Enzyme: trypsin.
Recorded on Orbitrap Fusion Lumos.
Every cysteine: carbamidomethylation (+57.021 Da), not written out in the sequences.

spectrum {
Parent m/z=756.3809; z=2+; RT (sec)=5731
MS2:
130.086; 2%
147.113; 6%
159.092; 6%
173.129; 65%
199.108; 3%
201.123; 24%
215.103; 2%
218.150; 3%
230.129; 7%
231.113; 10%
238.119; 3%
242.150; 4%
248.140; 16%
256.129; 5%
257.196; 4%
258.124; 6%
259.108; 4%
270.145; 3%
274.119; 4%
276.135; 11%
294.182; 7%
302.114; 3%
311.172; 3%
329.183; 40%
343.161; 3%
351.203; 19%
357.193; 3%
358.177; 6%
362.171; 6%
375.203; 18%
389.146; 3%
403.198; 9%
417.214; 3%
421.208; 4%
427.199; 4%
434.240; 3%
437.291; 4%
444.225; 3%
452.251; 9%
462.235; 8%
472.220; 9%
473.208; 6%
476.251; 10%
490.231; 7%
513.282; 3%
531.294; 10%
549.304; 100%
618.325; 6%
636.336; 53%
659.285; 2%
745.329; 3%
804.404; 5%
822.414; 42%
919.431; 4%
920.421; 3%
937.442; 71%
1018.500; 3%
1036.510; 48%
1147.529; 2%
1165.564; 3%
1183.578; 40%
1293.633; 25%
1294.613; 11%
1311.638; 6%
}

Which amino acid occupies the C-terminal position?
K, that is, lysine.

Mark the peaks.
y1 +K 147.113, y2 +F 294.182, y3 +G 351.203, y4 +T 452.251, y5 +P 549.304, y6 +S 636.336, y7 +W 822.414, y8 +D 937.442, y9 +V 1036.510, y10 +F 1183.578, y11 +Q 1311.638, b2 +SI 201.123, b3 +Q 329.183, b4 +F 476.251, y1-NH3 130.086, y4-H2O 434.240, y5-H2O 531.294, y6-H2O 618.325, y7-H2O 804.404, y7-NH3 2+ 403.198, y8-H2O 919.431, y8-NH3 920.421, y9-H2O 1018.500, y10-H2O 1165.564, y11-H2O 1293.633, y11-NH3 1294.613, b3-H2O 311.172, a2 173.129, int PT 199.108, int VD 215.103, int PTG-H2O 238.119, int IQ 242.150, int QF-CO 248.140, int PTG 256.129, int WS 274.119, int QF 276.135, int DW 302.114, int SPTG 343.161, int FVD 362.171, int QFV 375.203, int DWS 389.146, int WSPT 472.220, int QFVD 490.231, W immonium 159.092

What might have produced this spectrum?
1. SIQFVDWSPTGFK, 0.99

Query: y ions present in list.
y1, y2, y3, y4, y5, y6, y7, y8, y9, y10 and y11.

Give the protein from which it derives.
Tubulin/FtsZ 2-layer sandwich domain-containing protein (g.28700, A0A1B6FP45, Cuerna arida), residues 191 to 203 (not unique: other genes encoding it, 1).

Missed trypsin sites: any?
The peptide contains none.